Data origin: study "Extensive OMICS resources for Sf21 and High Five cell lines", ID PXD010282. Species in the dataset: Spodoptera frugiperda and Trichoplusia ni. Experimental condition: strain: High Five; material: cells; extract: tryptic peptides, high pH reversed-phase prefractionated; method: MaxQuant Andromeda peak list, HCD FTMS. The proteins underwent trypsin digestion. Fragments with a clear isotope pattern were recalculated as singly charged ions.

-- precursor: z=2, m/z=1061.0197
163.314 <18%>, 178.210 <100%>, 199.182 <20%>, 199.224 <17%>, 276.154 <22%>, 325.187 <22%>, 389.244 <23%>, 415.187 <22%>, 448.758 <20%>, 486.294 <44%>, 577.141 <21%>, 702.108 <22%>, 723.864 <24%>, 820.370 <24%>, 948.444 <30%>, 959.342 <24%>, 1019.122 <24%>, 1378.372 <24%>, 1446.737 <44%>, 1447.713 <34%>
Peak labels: y2 276.15, y3 389.24, y4 486.29, a2 199.18
Best hit: LLEGASFMDNHFTTAPLEK (about even)
Neutral mass: 2120.025 Da